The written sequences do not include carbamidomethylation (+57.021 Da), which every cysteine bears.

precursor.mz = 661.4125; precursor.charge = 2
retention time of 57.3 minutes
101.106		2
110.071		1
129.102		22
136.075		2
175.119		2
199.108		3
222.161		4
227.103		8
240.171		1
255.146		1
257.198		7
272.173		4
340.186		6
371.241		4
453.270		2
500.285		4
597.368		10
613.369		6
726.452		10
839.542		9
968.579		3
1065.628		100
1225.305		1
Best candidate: KKPEILIEVPR
Assignment confidence: secure
Modified residues: none; Molecular formula: C61H108N16O16; Error: -1.9 ppm; Intensity explained: 86%; Backbone bonds with an ion: 10 of 10; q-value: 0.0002; Organism: Drosophila melanogaster; Order taken from the database: none
Assignments:
101.106		2 (a1)
110.071		1 (unassigned)
129.102		22 (unassigned)
136.075		2 (unassigned)
175.119		2 (y1)
199.108		3 (int. PE-CO)
222.161		4 (unassigned)
227.103		8 (int. PE)
240.171		1 (b2-NH3)
255.146		1 (y2-NH3)
257.198		7 (b2)
272.173		4 (y2)
340.186		6 (int. PEI)
371.241		4 (y3)
453.270		2 (int. PEIL)
500.285		4 (y4)
597.368		10 (y10^2+)
613.369		6 (y5)
726.452		10 (y6)
839.542		9 (y7)
968.579		3 (y8)
1065.628		100 (y9)
1225.305		1 (unassigned)

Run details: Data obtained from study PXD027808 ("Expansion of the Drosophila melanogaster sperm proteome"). Sample: Drosophila melanogaster. Recorded for this sample: strain: w1118; material: sperm from seminal vesicles; time: 7 days old; medium: cornmeal medium. Proteins were digested with trypsin. Spectra from Q Exactive.